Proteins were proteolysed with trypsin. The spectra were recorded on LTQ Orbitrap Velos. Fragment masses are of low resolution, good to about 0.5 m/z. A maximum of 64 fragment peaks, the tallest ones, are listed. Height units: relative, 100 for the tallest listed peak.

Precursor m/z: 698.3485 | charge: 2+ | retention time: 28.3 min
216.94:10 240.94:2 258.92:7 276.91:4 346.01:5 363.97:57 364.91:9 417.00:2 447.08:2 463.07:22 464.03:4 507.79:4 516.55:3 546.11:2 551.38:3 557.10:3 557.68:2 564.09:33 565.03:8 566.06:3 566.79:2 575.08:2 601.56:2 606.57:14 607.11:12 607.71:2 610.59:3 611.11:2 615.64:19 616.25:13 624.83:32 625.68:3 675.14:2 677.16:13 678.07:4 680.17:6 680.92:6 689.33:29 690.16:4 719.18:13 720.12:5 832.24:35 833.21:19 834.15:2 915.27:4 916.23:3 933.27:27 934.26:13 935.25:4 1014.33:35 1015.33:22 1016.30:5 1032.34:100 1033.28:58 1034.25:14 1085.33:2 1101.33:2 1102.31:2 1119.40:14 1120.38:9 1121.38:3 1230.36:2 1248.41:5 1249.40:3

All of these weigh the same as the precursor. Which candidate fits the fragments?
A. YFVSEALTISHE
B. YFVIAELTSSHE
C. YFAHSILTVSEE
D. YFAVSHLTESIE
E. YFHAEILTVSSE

Which one? C, YFAHSILTVSEE.

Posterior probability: 99%
Assignments: {"y2-H2O": 258.92, "y2": 276.91, "y3-H2O": 346.01, "y3": 363.97, "y3 13C": 364.91, "y4": 463.07, "y4 13C": 464.03, "y5-H2O": 546.11, "y5": 564.09, "y5 13C": 565.03, "b11-H2O++": 615.64, "b11++": 624.83, "y6": 677.16, "y6 13C": 678.07, "parent-H2O++": 689.33, "b6": 719.18, "b6 13C": 720.12, "b7": 832.24, "b7 13C": 833.21, "b8-H2O": 915.27, "b8": 933.27, "b8 13C": 934.26, "y9": 1014.33, "y9 13C": 1015.33, "b9": 1032.34, "b9 13C": 1033.28, "b10-H2O": 1101.33, "b10": 1119.40, "b10 13C": 1120.38, "b11-H2O": 1230.36, "b11": 1248.41, "b11 13C": 1249.40}